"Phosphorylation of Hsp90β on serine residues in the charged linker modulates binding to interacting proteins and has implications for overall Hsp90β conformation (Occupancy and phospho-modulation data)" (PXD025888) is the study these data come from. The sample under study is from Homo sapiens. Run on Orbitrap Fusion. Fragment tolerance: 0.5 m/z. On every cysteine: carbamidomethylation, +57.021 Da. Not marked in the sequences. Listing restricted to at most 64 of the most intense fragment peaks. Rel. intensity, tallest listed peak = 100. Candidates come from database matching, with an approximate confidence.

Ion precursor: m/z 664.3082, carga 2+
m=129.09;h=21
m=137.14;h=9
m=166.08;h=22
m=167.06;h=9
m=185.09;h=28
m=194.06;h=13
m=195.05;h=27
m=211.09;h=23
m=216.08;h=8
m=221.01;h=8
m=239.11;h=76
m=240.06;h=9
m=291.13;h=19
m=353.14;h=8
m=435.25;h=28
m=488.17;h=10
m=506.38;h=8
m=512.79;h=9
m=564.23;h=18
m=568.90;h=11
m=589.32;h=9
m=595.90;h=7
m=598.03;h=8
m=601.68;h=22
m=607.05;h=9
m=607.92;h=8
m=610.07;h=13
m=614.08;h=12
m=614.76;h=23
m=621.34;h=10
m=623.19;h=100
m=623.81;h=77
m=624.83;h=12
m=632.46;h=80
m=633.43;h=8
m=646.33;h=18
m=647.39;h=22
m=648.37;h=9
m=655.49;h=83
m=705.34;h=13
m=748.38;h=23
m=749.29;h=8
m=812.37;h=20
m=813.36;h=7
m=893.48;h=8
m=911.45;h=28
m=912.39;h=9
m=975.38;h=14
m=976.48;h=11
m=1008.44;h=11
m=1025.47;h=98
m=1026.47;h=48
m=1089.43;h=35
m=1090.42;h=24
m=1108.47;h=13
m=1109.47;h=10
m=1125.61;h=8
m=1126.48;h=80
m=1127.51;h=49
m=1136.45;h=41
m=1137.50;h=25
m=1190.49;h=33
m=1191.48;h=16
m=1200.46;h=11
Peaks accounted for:
185.09 → y1 +R[Label:13C(6)15N(4)]
435.25 → y3 +HI
564.23 → y4 +E
812.37 → y6 +TM[Oxidation]
975.38 → y7 +Y
1089.43 → y8 +N
1190.49 → y9 +T
595.90 → y9^2
239.11 → b2 +HT
353.14 → b3 +N
893.48 → b7
221.01 → b2-18
1126.48 → b9-17
211.09 → a2
488.17 → a4 or y7^2
655.49 → precursor-18^2
813.36 → y6 isotope
976.48 → y7 isotope
1090.42 → y8 isotope
1127.51 → b9-17 isotope
1191.48 → y9 isotope
What it could be:
1. HTNYTM[Oxidation]EHIR[Label:13C(6)15N(4)] (confidence 0.99)
Calculated mass: 1326.6014 Da
Precursor error: +0.3 ppm
Neutral mass: 1326.602 Da
Stretches of unproven order: T5-M6, H8-I9